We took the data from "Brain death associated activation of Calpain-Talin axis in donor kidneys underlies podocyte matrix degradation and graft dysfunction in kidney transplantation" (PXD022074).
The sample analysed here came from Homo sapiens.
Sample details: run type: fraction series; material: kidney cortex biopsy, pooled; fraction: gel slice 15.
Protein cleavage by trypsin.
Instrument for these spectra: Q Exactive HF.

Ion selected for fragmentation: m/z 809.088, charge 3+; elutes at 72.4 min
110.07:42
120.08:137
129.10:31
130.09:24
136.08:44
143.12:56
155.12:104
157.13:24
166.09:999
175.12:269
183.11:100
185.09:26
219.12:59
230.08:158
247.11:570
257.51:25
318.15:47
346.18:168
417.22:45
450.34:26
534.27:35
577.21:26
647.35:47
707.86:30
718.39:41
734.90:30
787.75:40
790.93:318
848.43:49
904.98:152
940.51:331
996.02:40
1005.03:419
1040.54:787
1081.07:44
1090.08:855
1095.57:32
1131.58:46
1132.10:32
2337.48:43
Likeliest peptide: VM[Oxidation]VAEALDISRETYLAILMDR, probability 0.99
PTMs: oxidation on M2 | Molecular formula: C105H177N27O34S2 | Theoretical neutral mass: 2424.2393 Da | Explained intensity: 69% | Cleavages seen: 11 of 20 | Order not fixed by the main ion series: V1-M2, I9-E12, T13-L15, A16-I17, L18-D20
Fragment matches: y1 (175.12), y4 (534.27), y6 (718.39), y9 (1095.57), y13^2+ (790.93), y14^2+ (848.43), y15^2+ (904.98), y16^2+ (940.51), y17^2+ (1005.03), y18^2+ (1040.54), y19^2+ (1090.08), b2 (247.11), b3 (346.18), b4 (417.22), y17-H2O^2+ (996.02), y19-H2O^2+ (1081.07), b2-CH4SO (183.11), a2 (219.12), internal M[Oxidation]VA (318.15), Imm-Y (136.08)